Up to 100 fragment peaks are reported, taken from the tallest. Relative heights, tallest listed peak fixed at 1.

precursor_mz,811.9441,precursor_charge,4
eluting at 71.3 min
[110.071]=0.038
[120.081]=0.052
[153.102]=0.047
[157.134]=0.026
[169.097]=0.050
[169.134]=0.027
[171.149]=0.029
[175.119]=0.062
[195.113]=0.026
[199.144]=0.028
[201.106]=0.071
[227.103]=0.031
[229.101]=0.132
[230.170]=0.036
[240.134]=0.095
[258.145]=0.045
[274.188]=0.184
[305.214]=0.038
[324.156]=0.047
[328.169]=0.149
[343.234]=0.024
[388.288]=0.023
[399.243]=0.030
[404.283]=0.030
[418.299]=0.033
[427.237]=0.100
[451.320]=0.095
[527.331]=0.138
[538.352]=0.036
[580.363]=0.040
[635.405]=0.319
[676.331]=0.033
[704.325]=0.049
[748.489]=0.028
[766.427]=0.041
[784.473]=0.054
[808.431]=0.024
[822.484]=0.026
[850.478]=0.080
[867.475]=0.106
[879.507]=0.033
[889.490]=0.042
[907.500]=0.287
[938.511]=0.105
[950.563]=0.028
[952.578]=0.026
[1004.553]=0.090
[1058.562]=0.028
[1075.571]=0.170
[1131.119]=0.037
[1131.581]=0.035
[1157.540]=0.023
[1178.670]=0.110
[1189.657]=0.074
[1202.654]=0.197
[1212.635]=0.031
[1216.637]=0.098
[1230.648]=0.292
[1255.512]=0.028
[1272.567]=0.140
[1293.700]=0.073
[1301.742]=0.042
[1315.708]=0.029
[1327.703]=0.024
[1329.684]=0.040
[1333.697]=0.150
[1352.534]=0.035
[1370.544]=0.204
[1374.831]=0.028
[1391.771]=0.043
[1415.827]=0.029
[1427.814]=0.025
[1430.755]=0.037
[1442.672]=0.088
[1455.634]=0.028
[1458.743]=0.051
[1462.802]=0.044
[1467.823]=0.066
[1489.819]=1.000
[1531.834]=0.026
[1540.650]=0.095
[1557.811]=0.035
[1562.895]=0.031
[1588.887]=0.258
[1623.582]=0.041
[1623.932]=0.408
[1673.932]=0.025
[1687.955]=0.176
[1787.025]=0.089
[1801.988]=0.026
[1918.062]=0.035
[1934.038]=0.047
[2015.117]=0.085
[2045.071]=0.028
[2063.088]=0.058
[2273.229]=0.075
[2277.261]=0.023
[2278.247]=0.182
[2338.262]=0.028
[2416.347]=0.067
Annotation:
175.12 y1
274.19 y2
195.11 y3²⁺
950.56 y5
1178.67 y7
1293.70 y8
1489.82 y10
1588.89 y11
1687.96 y12
1787.03 y13
1918.06 y14
2015.12 y15
2338.26 y18
258.15 b3
527.33 b5
850.48 b8
907.50 b9
1004.55 b10
1230.65 b12
1327.70 b13
1458.74 b14
1557.81 b15
240.13 b3-H2O
889.49 b9-H2O
1212.64 b12-H2O
822.48 a8
879.51 a9
1202.65 a12
1430.76 a14
171.15 int VV-CO
199.14 int VV
201.11 int PM-CO
227.10 int PE
229.10 int PM
324.16 int PPE
328.17 int PMV
427.24 int PMVV
305.21 intact tag
Peptide call: VGTLRPPEGPPEPMVVVPVDVEK(tmtpro)EDVR (99%)
Calculated monoisotopic mass: 3243.7498 Da
Precursor mass error: -0.8 ppm
Bond coverage: 17 of 26
From protein: Protein-tyrosine kinase 2-beta (Ptk2b, P70600)
Neutral mass: 3243.747 Da

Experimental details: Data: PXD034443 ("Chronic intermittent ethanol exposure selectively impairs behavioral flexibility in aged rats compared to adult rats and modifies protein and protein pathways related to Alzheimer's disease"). Organism: Rattus norvegicus. The sample: material: hippocampus; time: young adult (8 weeks old at start); tmt mix: ethanol gavage and water gavage rats; fraction: 16. Proteolysis: trypsin. The instrument in this experiment was Q Exactive HF.